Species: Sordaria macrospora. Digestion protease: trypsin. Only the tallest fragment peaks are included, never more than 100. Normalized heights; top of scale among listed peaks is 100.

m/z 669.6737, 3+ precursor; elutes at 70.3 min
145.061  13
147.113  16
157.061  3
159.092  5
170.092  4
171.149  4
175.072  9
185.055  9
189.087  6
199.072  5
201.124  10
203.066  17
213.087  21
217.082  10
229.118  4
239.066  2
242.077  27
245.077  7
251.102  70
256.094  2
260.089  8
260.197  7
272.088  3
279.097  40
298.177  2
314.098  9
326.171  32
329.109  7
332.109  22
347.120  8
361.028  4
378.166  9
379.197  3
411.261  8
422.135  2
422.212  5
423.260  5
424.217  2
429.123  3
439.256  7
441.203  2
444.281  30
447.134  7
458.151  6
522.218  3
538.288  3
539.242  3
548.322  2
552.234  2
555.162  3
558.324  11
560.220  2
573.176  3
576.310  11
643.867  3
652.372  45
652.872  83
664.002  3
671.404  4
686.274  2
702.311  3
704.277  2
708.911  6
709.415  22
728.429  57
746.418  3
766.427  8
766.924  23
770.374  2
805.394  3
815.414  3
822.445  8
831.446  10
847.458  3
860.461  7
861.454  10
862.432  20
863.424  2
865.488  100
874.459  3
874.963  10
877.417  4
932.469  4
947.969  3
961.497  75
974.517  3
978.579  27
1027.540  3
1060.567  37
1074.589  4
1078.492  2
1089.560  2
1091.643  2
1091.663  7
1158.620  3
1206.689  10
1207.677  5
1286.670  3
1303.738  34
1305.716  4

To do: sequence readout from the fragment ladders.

The precursor, m/z 669.6737 with charge state 3+, has neutral mass 2005.999 Da.

y-ion series, C-terminus onward, starting at 19.018 (water plus a proton):
y1 147.113: +128.095 = K
y2 260.197: +113.084 = L/I
y4 444.281: +184.084 = a gap that may be P + S (this step gives no order)
y5 558.324: +114.043 = N
y6 671.404: +113.080 = L/I
y7 728.429: +57.025 = G
y8 865.488: +137.059 = H
y9 978.579: +113.091 = L/I
y10 1091.663: +113.084 = L/I
y11 1206.689: +115.026 = D
y12 1303.738: +97.049 = P
How far from the last y ion to MH+? 703.27 = unidentified residues

b ladder (N-terminus first), start = proton (1.007):
b2 145.061: +144.054 = a gap that may be G + S (this step gives no order)
b3 260.089: +115.028 = D
b4 347.120: +87.031 = S
b(n) 704.277: +357.157 = unidentified residues

That gives <gap 144.054>DS<gap 357.157>PDLLHGLN<gap 184.084>LK; these steps do not settle the rest. Each L may be isoleucine.

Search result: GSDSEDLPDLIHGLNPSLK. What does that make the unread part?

GS accounts for the 144.054 gap (calc. 144.053).
EDL accounts for the 357.157 gap (calc. 357.154).
PS accounts for the 184.084 gap (calc. 184.085).
Its calculated mass is 2005.996 Da, and the precursor gives 2005.999.

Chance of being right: 99%
Identified fragments: [(145.06, "b2"), (147.11, "y1"), (242.08, "b3-18"), (260.09, "b3"), (260.20, "y2"), (298.18, "internal PSL"), (314.10, "internal DSE-18"), (326.17, "internal DLP"), (329.11, "b4-18"), (332.11, "internal DSE"), (347.12, "b4"), (422.21, "internal HGLN"), (439.26, "internal LPDL"), (444.28, "y4"), (447.13, "internal DSED"), (458.15, "b5-18"), (558.32, "y5"), (573.18, "b6-18"), (576.31, "internal PDLIH"), (652.37, "y12^2+"), (664.00, "precursor-17^3+"), (671.40, "y6"), (704.28, "b7"), (708.91, "y13^2+"), (728.43, "y7"), (766.43, "y14^2+"), (865.49, "y8"), (874.46, "y16^2+"), (978.58, "y9"), (1091.66, "y10"), (1206.69, "y11"), (1303.74, "y12")]